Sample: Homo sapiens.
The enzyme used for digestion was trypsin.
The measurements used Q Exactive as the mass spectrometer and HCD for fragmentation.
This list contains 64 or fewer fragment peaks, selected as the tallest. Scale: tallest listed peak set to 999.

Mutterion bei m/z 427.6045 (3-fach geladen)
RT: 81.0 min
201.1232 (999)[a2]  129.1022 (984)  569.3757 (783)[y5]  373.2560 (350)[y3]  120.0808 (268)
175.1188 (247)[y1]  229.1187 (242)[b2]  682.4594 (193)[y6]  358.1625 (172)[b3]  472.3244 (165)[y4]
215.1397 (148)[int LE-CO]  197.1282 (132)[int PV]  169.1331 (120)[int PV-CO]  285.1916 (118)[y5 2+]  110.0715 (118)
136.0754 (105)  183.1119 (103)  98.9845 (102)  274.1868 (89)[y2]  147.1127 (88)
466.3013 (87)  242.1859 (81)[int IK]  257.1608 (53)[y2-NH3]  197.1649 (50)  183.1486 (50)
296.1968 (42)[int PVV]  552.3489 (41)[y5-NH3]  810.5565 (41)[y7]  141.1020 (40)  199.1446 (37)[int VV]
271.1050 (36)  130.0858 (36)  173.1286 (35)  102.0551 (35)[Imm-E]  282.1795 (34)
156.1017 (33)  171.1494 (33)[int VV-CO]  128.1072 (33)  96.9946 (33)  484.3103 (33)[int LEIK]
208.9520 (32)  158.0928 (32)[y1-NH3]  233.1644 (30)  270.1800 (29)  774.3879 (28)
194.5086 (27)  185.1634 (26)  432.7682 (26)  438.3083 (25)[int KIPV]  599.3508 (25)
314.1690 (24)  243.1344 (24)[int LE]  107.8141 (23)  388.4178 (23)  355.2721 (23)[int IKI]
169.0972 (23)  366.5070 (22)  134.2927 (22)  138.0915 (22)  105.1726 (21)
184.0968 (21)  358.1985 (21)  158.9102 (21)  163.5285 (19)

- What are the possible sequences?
  DLEIKIPVVVR
Confidence: firm, 99%

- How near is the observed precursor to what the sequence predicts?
  The calculated value is m/z 427.6027, and the resulting error is +4.1 ppm.

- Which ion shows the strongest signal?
  It is a2 at m/z 201.1232: the first 2 residues (DL), charge 1+, minus CO.

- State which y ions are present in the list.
  y1, y2, y3, y4, y5, y6 and y7.